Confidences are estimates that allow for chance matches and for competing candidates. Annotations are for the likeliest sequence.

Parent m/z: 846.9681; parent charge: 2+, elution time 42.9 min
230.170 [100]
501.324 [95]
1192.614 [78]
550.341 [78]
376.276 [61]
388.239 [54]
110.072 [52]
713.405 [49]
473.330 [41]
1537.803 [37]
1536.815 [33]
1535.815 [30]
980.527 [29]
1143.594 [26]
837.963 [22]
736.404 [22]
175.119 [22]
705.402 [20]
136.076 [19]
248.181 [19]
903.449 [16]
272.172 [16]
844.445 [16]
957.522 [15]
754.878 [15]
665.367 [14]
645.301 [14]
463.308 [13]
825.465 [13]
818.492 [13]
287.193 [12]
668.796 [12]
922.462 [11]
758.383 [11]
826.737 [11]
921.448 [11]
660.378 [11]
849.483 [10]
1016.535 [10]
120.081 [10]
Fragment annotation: 376.276 y1, 463.308 y2, 550.341 y3, 665.367 y4, 736.404 y5, 849.483 y6, 980.527 y7, 1192.614 y9, 287.193 b1, 388.239 b2, 501.324 b3, 713.405 b5, 844.445 b6, 957.522 b7, 1143.594 b9, 473.330 a3, 837.963 parent-H2O 2+, 230.170 cleaved tag
Candidate: [+229.1629]-GTIPDMIADSSK[+229.1629] (firm)
Modified residues: a TMT 6/10/11-plex tag on the N-terminus and a TMT 6/10/11-plex tag on K12; Theoretical neutral mass: 1691.9170 Da; Precursor error: +2.8 ppm; Share of listed intensity explained: 64%; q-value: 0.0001; Protein match: NEDD8-activating enzyme E1 regulatory subunit (Nae1, A1L122); Location: 327-338; Species: Rattus norvegicus; Precursor neutral mass: 1691.922 Da; Order not shown by the fragments: P4-D5

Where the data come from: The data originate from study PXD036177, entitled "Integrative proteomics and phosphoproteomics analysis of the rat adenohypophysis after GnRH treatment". Origin (species): Rattus norvegicus. The sample: material: adenohypophysis; multiplexed conditions: negative control and GnRH (gonadorelin) treated. Proteins were cut into peptides with trypsin. Data were collected with HCD fragmentation on Q Exactive HF.